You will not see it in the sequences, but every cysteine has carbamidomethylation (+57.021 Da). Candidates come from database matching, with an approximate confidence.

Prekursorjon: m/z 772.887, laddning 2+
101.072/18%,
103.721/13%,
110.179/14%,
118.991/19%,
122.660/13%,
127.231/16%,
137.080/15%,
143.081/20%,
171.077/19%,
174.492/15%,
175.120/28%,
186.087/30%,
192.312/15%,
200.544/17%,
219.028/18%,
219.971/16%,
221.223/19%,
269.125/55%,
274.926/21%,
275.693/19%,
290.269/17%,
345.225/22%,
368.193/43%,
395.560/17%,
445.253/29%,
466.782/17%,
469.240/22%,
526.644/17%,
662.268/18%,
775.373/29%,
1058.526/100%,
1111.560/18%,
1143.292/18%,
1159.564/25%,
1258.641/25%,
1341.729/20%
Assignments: 175.120 y1 +R | 445.253 y4 +AAQ | 775.373 y8 | 1058.526 y11 +PSV | 1159.564 y12 +T | 1258.641 y13 +V | 186.087 b2 +NA | 269.125 b3-H2O | 368.193 b4-H2O | 469.240 b5-H2O | 143.081 int. AA | 101.072 imm. Q
What it could be:
1. NATVTPSVSAGDAAQR 90%
Modified residues: none | Formula: C62H105N21O25 | Calculated monoisotopic mass: 1543.7590 Da | Explained intensity: 51% | Protein's organism: Brugia malayi

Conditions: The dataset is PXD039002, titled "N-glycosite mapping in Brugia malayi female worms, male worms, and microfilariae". Sample source (organism): Brugia malayi. The sample: material: whole worms; time: adult male; treatment: PNGase F deglycosylation in 18O water; extract: total tryptic peptides (no enrichment). The digest was prepared with trypsin. Mass spectrometer: Q Exactive.